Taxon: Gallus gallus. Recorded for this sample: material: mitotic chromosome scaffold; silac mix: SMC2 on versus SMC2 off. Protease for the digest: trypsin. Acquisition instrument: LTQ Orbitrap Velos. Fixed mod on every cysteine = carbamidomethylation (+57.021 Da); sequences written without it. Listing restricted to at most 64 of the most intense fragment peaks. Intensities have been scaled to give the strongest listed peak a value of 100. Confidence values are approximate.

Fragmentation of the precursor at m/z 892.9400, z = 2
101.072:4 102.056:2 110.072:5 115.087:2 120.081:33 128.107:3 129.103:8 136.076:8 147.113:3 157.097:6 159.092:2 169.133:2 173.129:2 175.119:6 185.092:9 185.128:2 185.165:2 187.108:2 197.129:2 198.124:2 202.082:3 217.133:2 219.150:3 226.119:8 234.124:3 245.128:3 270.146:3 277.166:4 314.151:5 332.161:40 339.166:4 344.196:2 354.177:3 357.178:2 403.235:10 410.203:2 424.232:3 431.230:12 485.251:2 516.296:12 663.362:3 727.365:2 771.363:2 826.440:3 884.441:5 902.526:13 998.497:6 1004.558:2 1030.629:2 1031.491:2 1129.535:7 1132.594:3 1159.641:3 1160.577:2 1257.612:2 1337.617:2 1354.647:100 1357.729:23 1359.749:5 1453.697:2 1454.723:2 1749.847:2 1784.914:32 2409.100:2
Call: SPFVPQMGDEVIYFR [99%]
Chemical formula: C83H121N19O23S | Intensity explained: 61% | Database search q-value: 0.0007 | Taxon: Gallus gallus | Precursor neutral mass: 1783.865 Da
Annotation:
- y1+, 175.119
- y3+, 485.251
- y6+, 826.440
- y8+, 998.497
- y9+, 1129.535
- y11+, 1354.647
- y12++, 727.365
- b2+, 185.092
- b3+, 332.161
- b4+, 431.230
- y11-NH3+, 1337.617
- b3-H2O+, 314.151
- a2+, 157.097
- a4+, 403.235
- int VP-CO, 169.133
- int VP, 197.129
- int PQ-CO, 198.124
- int PF-CO, 217.133
- int PQ, 226.119
- int PF, 245.128
- int PFV, 344.196
- imm Q, 101.072
- imm E, 102.056
- imm F, 120.081
- imm Y, 136.076